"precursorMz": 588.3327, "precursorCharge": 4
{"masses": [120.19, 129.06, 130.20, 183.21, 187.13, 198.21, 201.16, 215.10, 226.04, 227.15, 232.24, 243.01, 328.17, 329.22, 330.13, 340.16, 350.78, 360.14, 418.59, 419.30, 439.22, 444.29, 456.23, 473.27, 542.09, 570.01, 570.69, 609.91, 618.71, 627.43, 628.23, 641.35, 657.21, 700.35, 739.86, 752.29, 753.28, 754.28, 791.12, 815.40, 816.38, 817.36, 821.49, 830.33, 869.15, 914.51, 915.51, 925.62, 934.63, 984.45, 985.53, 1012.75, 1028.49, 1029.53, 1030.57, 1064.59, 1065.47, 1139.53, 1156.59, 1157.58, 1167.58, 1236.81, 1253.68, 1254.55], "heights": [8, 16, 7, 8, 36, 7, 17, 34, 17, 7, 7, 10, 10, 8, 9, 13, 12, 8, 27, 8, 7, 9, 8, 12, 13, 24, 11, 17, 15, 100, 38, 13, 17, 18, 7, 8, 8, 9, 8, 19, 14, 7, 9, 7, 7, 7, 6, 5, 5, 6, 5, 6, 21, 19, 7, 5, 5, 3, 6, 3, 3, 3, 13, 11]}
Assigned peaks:
360.14: y3
473.27: y4
700.35: y6
350.78: y6^2+
815.40: y7
914.51: y8
1028.49: y9
1156.59: y10
1253.68: y11
627.43: y11^2+
418.59: y11^3+
791.12: y14^2+
215.10: b2
328.17: b3
657.21: b6
984.45: b9
1139.53: y10-17
752.29: b7-18
187.13: a2
1157.58: y10 isotope
1254.55: y11 isotope
Candidate sequences: {"TILSNQIVDIPQNVDINLKGR": "99%"}
PTMs: none
Chemical formula: C102H176N30O33
Monoisotopic mass: 2349.3016 Da
Precursor error: +0.0 ppm
Backbone bonds with an ion: 13 of 20
Precursor neutral mass: 2349.302 Da

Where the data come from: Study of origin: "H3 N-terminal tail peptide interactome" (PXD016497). Material from Xenopus laevis was analysed. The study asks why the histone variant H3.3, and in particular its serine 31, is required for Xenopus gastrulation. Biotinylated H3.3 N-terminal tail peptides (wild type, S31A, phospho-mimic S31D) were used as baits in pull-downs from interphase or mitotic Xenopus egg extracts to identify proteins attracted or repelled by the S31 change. Sample details: material: egg extract; extract: biotinylated H3.3 N-terminal tail peptide pull-down, streptavidin beads. The protease used was trypsin. Precursors were fragmented using HCD; instrument: Orbitrap Fusion. The fragment scans are low resolution (about ±0.5 m/z).